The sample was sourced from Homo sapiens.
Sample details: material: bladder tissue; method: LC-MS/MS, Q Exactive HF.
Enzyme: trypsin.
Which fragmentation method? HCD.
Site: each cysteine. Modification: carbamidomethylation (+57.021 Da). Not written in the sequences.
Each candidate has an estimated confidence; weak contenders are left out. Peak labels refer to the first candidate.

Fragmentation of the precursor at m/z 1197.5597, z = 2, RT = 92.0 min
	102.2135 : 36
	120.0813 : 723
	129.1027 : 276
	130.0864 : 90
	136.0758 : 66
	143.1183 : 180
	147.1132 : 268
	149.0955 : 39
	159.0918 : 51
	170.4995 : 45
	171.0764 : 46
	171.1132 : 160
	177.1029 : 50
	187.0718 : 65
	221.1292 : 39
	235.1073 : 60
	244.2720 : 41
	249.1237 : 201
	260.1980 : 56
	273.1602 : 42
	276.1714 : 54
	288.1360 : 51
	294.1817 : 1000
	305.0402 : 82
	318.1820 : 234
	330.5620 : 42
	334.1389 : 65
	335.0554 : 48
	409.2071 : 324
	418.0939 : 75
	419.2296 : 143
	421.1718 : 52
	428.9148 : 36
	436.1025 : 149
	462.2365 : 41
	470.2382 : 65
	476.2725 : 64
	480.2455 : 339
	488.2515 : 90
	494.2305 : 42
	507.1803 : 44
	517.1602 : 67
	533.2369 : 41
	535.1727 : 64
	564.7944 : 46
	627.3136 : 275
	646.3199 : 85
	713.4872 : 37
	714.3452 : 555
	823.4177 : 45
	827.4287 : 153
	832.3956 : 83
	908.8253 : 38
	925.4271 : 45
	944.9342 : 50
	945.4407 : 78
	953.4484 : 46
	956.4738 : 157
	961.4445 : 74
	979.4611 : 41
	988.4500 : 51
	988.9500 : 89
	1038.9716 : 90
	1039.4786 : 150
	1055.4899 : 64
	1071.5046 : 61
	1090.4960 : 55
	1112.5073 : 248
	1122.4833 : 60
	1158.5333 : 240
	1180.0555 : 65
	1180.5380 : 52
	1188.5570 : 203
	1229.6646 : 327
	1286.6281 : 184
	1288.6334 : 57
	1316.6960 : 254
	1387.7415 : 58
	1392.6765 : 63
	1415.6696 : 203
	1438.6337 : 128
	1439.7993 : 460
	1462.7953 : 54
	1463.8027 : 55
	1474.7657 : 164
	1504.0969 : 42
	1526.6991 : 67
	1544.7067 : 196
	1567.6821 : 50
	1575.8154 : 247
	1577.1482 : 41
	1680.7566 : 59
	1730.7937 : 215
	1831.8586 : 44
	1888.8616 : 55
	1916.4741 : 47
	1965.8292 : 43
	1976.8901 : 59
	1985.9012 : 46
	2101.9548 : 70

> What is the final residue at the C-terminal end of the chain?
K = lysine.

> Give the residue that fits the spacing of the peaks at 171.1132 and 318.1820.
The difference is 147.0688, which corresponds to phenylalanine (F), residue mass 147.0684.

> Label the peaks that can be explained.
y2	294.1817
immonium F	120.0813
y6	714.3452
y4	480.2455
y3	409.2071
y1-H2O	129.1027
y5	627.3136
y1	147.1132
y19(2+)	1112.5073
y10	1158.5333
b3	318.1820
y14	1730.7937
parent-H2O(2+)	1188.5570
y12	1415.6696
int. FT	249.1237
y13	1544.7067
y11	1286.6281
a2	143.1183
b2	171.1132
y8	956.4738
y7	827.4287
y18(2+) M+1	1039.4786
b4	419.2296
y18(2+)	1038.9716
y1-NH3	130.0864
b5-H2O	488.2515
y17(2+) M+1	988.9500
b7-H2O	646.3199
b8-H2O	832.3956
y16(2+) M+1	945.4407
b9-H2O	961.4445
y13-H2O	1526.6991
int. FAD	334.1389
int. AD	187.0718
y9	1071.5046
int. SF	235.1073
y16	1888.8616
b10-H2O	1090.4960
y2-H2O	276.1714
int. SFAD	421.1718
y17(2+)	988.4500
int. TW	288.1360
immonium W	159.0918
y16(2+)	944.9342
b14	1567.6821
b18	1985.9012
y4-H2O	462.2365
b9	979.4611
int. FT-CO	221.1292

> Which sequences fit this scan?
GIFTSGTWEEKSDEISFADFK
Est. probability: 0.99

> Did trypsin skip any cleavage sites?
The enzyme failed to cut after K11, giving a count of 1.

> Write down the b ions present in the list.
b2, b3, b4, b9, b14 and b18.